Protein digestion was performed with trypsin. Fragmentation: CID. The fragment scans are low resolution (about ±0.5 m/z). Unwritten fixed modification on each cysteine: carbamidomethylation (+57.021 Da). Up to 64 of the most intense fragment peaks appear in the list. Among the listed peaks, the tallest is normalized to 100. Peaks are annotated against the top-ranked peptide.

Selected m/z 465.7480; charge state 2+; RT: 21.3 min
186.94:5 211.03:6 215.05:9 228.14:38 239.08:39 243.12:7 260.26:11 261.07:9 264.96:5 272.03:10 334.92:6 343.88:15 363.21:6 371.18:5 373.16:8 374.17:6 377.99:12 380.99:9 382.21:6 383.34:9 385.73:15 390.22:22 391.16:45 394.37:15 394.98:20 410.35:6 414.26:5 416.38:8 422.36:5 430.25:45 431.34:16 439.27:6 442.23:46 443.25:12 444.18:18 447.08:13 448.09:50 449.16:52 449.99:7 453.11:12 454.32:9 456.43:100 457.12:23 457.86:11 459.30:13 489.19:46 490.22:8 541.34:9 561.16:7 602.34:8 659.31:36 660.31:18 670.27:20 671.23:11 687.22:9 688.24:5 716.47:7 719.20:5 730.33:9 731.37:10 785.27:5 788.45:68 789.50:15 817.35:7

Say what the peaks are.
390.22 y4, 489.19 y5 +V, 602.34 y6 +L, 659.31 y7 +G, 788.45 y8 +E, 394.98 y8^2, 430.25 y9^2 +A, 272.03 b3 +AAE, 442.23 b5 +GL, 541.34 b6 +V, 670.27 b7 +E, 243.12 y3-H2O, 373.16 y4-NH3, 414.26 a5, 456.43 precursor-H2O^2, 443.25 b5 13C, 490.22 y5 13C, 660.31 y7 13C, 671.23 b7 13C, 789.50 y8 13C

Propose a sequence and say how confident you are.
AAEGLVEGGK, 99%

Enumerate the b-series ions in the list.
b3, b5, b6 and b7.

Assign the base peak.
The ion precursor-H2O^2 accounts for m/z 456.43: the whole peptide after loss of water.

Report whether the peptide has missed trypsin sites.
No missed sites.